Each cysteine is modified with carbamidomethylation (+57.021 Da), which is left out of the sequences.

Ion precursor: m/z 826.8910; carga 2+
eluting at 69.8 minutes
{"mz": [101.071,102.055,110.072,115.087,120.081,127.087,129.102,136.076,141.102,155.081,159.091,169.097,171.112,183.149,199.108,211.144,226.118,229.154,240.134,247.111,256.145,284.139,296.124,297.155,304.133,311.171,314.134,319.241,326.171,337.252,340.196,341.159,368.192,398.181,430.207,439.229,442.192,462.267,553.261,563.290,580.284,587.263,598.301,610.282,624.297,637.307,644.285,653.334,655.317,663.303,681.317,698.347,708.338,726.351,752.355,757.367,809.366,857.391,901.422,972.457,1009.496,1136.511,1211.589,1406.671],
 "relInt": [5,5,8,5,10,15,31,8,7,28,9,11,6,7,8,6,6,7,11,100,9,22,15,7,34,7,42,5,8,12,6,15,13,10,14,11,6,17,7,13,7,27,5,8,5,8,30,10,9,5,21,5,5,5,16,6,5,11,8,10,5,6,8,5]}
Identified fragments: 247.111: y2 | 304.133: y3 | 587.263: y5 | 644.285: y6 | 757.367: y7 | 901.422: y9 | 972.457: y10 | 1211.589: y13 | 226.118: b3 | 442.192: b5 | 610.282: b7 | 681.317: b8 | 752.355: b9 | 1009.496: b12 | 1406.671: b16 | 663.303: b8-H2O | 101.071: a2 | 240.134: int(PAA) | 296.124: int(PTD-H2O) | 311.171: int(PAAA) | 314.134: int(PTD) | 341.159: int(GPW) | 368.192: int(PAAAG) | 398.181: int(GPWG) | 553.261: int(PTDPAA) | 159.091: imm. W
Ranking:
- GAPTDPAAAGSLGPWGPM (prob. 99%)
Modified residues: none
Calculated monoisotopic mass: 1651.7664 Da
Error: +0.6 ppm
Intensity explained: 54%
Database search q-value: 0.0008
Source protein: MAPK-interacting and spindle-stabilizing protein-like (Mapk1ip1l, Q8BH93)
Position in protein: 132-149
Species: Mus musculus
Order taken from the database: G1-P3, T4-D5, P6-A7, G10-S11, P14-W15, P17-M18

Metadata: The sample comes from Mus musculus. Peptidomics of mouse enteroendocrine cells (FACS-purified NeuroD1/YFP-positive cells), gastrointestinal tissue and primary intestinal culture supernatants to identify novel gut-derived peptides. Designs include regional comparison along the gut, basal versus forskolin/IBMX/glucose-stimulated secretion, and lean versus high fat diet-fed mice. Selected candidate peptides were then tested in vivo for effects on glucose tolerance. The workflow contained no protease digestion step. Instrument used: Q Exactive.